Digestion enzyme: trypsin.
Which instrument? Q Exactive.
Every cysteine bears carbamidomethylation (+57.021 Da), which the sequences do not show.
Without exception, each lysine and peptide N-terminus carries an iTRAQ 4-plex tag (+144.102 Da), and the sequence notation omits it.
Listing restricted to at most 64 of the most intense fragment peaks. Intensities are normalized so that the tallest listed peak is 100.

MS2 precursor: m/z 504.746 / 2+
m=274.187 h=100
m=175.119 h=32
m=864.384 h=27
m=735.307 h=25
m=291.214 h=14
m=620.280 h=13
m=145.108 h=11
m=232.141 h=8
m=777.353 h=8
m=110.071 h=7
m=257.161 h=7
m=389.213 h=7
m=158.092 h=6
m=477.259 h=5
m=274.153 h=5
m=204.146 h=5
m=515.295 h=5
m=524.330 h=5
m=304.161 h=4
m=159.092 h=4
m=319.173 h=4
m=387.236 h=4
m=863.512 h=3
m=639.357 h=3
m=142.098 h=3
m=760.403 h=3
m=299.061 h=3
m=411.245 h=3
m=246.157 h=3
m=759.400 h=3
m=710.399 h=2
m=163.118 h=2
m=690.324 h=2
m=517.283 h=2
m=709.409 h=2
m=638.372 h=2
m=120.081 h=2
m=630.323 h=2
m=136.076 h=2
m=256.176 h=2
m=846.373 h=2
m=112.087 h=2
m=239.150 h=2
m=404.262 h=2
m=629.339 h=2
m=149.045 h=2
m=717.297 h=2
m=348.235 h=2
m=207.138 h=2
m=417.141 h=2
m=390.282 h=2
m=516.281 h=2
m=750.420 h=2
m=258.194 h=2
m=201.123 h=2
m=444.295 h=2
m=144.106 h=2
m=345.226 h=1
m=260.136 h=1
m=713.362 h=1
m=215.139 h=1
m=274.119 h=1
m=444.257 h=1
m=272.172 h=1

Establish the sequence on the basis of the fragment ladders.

Precursor record: m/z 504.746 | charge 2+ | neutral mass 1007.477 Da.

Start at 19.018 (water plus a proton) and follow the y series from the C-terminus:
y1 175.119: +156.101 = R
y2 274.187: +99.068 = V
y3 389.213: +115.026 = D
y5 690.324: +301.111 = perhaps D + W (order unknown)
y6 777.353: +87.029 = S
Intact peptide (MH+) less the final y ion: 231.13 = S with the terminal +144.10

b series, reading in from the N-terminus, initial value a proton (1.007):
b1 232.141: +231.134 = S with the terminal +144.10
b2 319.173: +87.032 = S
b4 620.280: +301.107 = perhaps D + W (order unknown)
b5 735.307: +115.027 = D
Subtract the last b ion from the whole peptide (MH+, less water): 255.17 = perhaps R + V (order unknown)

Sequence with mass gaps: SS{301.107}DVR.

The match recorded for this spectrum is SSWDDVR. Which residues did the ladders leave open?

The gap of 301.107 is WD, calculated 301.106.
The whole peptide comes to 1007.479 Da, against 1007.477 measured.

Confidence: 95%
Ions assigned: 112.09 imm. R-NH3 | 145.11 whole tag | 158.09 y1-NH3 | 159.09 imm. W | 175.12 y1 | 204.15 a1 | 232.14 b1 | 256.18 y2-H2O | 257.16 y2-NH3 | 274.12 internal SW | 274.19 y2 | 319.17 b2 | 389.21 y3 | 417.14 internal WDD | 477.26 a3 | 620.28 b4 | 690.32 y5 | 717.30 b5-H2O | 735.31 b5 | 777.35 y6